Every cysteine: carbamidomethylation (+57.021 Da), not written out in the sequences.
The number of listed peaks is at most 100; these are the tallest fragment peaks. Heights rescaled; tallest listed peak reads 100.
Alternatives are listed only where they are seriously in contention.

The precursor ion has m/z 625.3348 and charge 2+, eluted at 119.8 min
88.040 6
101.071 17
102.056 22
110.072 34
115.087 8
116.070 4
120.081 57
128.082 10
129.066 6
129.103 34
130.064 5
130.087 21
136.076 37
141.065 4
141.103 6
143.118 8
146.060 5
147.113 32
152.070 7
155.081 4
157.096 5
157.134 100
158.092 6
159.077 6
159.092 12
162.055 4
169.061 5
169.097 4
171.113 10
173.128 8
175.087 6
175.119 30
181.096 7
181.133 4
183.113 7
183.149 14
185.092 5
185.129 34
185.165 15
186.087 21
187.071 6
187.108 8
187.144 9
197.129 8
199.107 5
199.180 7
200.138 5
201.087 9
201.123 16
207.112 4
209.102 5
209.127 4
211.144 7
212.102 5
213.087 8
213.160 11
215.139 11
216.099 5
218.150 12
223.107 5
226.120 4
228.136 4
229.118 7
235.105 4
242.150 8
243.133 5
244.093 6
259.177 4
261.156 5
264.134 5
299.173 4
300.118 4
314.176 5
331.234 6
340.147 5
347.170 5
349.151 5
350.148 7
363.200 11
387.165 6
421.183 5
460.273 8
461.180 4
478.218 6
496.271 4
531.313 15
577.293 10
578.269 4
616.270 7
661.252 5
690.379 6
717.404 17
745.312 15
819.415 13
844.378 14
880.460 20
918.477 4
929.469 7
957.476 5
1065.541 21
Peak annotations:
y1+ +K 147.11
y2+ +A 218.15
y3+ +L 331.23
y4+ +E 460.27
y5+ +A 531.31
y6+ +W 717.40
y7+ +Y 880.46
y9+ +GQ 1065.54
b2+ +AI 185.13
b3+ +G 242.15
y1-H2O+ 129.10
y1-NH3+ 130.09
y2-H2O+ 200.14
y2-NH3+ 201.12
a2+ 157.13
internal IGQ 299.17
internal GQY 349.15
internal WAE 387.17
immonium Q 101.07
immonium E 102.06
immonium Y 136.08
immonium W 159.09
Best hit: AIGQYWAELAK
Certainty: confident, 99%
Other contenders: -
Mods: none | Chemical formula: C59H88N14O16 | Mass error: +3.8 ppm | Bond coverage: 9 of 10 | Protein: Glutamate carboxypeptidase 2 homolog (gcp-2.1, P91406) | Protein positions: 585-595 | Protein's organism: Caenorhabditis elegans | Measured neutral mass: 1248.655 Da

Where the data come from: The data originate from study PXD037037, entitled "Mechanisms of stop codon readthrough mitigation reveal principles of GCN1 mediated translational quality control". Organisms in this study: Caenorhabditis elegans and Homo sapiens. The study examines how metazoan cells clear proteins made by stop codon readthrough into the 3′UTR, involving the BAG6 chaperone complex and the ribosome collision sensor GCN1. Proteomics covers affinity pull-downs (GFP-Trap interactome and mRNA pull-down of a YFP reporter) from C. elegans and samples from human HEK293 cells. The peptides come from proteins digested with trypsin. Fragmentation by HCD; spectra measured on Q Exactive HF.